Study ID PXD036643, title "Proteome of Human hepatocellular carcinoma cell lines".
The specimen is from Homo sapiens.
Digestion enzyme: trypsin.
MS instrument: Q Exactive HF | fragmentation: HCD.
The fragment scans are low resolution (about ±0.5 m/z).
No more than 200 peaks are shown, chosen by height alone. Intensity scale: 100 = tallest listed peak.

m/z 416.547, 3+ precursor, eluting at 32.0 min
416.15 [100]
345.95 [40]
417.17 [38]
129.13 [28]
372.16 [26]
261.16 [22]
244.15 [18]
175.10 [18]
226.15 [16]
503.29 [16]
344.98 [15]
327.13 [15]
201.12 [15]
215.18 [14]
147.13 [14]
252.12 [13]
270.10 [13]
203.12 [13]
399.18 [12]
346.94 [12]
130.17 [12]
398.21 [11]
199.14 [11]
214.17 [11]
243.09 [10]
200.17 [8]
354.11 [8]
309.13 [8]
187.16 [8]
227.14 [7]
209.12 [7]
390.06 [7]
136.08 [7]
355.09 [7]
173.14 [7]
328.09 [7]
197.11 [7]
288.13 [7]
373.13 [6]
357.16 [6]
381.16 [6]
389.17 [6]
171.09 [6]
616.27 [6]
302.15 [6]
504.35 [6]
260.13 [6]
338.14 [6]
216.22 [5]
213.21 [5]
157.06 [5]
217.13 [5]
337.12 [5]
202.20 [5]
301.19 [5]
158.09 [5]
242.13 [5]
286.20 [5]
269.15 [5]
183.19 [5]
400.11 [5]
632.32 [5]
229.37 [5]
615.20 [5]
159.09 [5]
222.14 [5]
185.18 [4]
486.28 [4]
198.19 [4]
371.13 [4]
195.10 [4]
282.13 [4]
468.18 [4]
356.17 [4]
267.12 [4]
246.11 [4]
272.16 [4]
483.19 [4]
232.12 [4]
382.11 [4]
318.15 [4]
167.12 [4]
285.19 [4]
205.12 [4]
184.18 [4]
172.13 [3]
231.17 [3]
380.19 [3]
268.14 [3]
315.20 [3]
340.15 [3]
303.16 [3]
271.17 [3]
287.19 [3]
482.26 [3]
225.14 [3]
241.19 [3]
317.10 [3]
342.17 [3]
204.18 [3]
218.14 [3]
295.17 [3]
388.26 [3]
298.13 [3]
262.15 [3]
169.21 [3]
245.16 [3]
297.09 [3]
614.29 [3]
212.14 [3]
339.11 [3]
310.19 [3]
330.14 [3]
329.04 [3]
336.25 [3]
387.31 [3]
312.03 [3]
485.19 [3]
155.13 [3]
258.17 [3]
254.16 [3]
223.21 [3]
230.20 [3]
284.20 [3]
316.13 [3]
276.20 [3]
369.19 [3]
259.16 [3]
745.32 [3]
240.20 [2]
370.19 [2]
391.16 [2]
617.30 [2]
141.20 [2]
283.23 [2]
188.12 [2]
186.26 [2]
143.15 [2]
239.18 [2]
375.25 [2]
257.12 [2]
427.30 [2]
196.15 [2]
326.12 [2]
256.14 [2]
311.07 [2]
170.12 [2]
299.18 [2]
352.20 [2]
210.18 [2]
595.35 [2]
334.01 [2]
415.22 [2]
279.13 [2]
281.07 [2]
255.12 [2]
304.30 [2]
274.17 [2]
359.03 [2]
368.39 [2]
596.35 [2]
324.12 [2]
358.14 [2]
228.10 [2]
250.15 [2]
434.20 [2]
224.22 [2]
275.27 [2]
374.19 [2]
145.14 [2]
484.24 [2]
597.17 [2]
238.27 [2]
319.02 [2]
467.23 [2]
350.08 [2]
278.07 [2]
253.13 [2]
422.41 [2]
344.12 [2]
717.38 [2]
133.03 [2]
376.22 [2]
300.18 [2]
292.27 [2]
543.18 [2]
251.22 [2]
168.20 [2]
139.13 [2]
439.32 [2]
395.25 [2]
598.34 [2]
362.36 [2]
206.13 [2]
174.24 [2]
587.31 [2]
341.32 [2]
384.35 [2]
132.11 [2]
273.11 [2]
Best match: DKQMELLENK
Confidence: 0.99
Other possibilities: none found
Modified residues: none | Elemental formula: C52H90N14O19S | Monoisotopic mass: 1246.6227 Da | Bond coverage: 5 of 9 | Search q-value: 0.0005 | Measured neutral mass: 1246.619 Da | Residues the ladder does not order: D1-K2, M4-E5, L6-E8
Peak annotations: y1-H2O 129.13; b3 372.16; y2 261.16; b2 244.15; b2-H2O 226.15; y4 or b4 503.29; y1 147.13; b4++ or y4++ 252.12; b3 M+1 373.13; b5 632.32